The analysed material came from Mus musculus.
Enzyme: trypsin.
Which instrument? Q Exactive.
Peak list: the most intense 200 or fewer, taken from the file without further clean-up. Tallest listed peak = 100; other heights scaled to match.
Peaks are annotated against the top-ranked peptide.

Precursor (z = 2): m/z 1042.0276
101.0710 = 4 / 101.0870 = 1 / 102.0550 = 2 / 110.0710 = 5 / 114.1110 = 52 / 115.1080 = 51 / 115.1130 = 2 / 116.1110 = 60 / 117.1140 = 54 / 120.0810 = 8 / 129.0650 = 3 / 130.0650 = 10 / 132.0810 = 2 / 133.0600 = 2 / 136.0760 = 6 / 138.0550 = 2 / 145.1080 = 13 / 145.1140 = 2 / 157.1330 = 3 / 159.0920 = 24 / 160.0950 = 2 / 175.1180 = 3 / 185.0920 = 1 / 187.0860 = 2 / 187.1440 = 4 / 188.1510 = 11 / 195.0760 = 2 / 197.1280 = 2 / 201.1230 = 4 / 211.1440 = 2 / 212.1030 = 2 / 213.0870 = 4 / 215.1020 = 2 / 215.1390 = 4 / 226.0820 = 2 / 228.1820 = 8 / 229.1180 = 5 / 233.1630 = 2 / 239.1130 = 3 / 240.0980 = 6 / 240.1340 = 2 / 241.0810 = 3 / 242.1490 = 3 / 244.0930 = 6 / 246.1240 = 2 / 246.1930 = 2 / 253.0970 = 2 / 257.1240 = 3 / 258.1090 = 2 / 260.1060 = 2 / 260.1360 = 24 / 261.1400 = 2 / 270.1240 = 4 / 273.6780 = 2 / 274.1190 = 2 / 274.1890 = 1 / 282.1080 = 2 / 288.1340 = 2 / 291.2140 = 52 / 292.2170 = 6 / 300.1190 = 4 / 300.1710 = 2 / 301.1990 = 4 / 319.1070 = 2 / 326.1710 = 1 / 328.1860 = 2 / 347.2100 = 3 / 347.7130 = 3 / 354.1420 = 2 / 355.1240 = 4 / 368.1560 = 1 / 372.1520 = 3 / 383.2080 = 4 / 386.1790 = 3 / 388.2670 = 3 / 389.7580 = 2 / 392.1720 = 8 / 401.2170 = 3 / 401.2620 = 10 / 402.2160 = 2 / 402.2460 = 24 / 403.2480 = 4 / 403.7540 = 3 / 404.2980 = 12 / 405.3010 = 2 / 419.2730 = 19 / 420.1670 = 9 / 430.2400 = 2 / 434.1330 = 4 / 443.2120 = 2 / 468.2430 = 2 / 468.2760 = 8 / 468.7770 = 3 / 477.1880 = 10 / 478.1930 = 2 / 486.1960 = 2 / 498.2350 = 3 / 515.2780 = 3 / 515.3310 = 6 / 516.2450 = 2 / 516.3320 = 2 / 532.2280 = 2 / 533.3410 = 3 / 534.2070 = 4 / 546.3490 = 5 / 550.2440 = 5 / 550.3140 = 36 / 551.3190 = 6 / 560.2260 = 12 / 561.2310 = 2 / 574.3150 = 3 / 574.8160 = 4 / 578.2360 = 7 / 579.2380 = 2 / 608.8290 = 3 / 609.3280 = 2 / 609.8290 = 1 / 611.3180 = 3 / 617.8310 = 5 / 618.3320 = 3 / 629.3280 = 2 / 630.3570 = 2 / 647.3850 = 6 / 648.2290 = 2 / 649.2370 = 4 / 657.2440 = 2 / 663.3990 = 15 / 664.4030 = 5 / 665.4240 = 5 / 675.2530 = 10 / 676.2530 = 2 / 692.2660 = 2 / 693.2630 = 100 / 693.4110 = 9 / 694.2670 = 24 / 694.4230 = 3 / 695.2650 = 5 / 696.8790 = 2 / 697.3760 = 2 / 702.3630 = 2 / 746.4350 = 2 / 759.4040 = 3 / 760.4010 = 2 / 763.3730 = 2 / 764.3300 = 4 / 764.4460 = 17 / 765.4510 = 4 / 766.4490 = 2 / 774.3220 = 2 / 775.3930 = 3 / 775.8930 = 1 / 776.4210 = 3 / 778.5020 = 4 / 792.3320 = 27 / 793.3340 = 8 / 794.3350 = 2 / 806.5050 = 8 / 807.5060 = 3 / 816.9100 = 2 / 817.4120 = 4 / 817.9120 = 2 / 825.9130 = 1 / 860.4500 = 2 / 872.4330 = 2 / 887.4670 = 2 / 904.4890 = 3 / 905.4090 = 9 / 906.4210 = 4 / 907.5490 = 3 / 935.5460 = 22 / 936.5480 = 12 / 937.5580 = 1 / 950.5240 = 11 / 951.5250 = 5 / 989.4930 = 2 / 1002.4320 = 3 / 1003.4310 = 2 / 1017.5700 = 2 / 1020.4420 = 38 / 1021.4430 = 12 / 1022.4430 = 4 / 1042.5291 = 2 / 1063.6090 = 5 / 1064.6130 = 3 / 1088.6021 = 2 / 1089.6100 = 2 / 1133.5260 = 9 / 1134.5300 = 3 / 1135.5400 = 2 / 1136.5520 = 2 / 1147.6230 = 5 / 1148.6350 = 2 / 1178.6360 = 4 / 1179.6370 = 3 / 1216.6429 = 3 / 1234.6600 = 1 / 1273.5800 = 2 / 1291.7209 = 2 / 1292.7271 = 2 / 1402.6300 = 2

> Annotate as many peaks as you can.
693.2630 -> b5, 116.1110 -> reporter, 117.1140 -> reporter, 114.1110 -> reporter, 291.2140 -> y1, 115.1080 -> reporter, 1020.4420 -> b8, 550.3140 -> y3, 792.3320 -> b6, 402.2460 -> y2-NH3, 694.2670 -> b5+i, 260.1360 -> b1, 159.0920 -> W immonium, 419.2730 -> y2, 764.4460 -> y5, 663.3990 -> y4, 145.1080 -> tag ion, 1021.4430 -> b8+i, 560.2260 -> b4-H2O, 950.5240 -> y6, 477.1880 -> b3, 675.2530 -> b5-H2O, 401.2620 -> y2-H2O, 905.4090 -> b7, 420.1670 -> b2, 1133.5260 -> b9, 793.3340 -> b6+i, 392.1720 -> a2, 578.2360 -> b4, 551.3190 -> y3+i, 292.2170 -> y1+i, 695.2650 -> b5+2i, 1063.6090 -> y7, 550.2440 -> a4, 664.4030 -> y4+i, 951.5250 -> y6+i, 229.1180 -> internal-LD, 1178.6360 -> y8, 187.1440 -> internal-TL-CO, 383.2080 -> internal-LWT-H2O, 215.1390 -> internal-TL, 101.0710 -> Q immonium, 1022.4430 -> b8+2i, 434.1330 -> internal-C[+57.0215]GTD, 201.1230 -> internal-LD-CO, 270.1240 -> internal-WT-H2O, 403.2480 -> y2-NH3+i, 765.4510 -> y5+i, 401.2170 -> internal-LWT, 1134.5300 -> b9+i, 1064.6130 -> y7+i, 1002.4320 -> b8-H2O, 1179.6370 -> y8+i, 516.2450 -> internal-DLWT, 579.2380 -> b4+i, 676.2530 -> b5-H2O+i, 115.1130 -> reporter, 1291.7209 -> y9, 1136.5520 -> b9+3i, 319.1070 -> internal-C[+57.0215]GT, 328.1860 -> internal-DVL, 1003.4310 -> b8-H2O+i, 746.4350 -> y5-H2O, 774.3220 -> b6-H2O, 1135.5400 -> b9+2i, 288.1340 -> internal-WT, 261.1400 -> b1+i, 794.3350 -> b6+2i, 197.1280 -> internal-TL-H2O, 766.4490 -> y5+2i, 478.1930 -> b3+i, 561.2310 -> b4-H2O+i, 1292.7271 -> y9+i, 260.1060 -> internal-MQ, 443.2120 -> internal-DVLD, 215.1020 -> internal-DV, 300.1710 -> internal-LW, 160.0950 -> W immonium+i, 274.1890 -> y1-NH3

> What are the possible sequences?
[+144.1021]-DC[+57.0215]GTDVLDLWTLMQK[+144.1021]
Reliability: very high

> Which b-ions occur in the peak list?
b1, b2, b3, b4, b5, b6, b7, b8 and b9.

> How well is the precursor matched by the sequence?
Using the theoretical m/z of 1042.0257, one obtains an error of +1.8 ppm.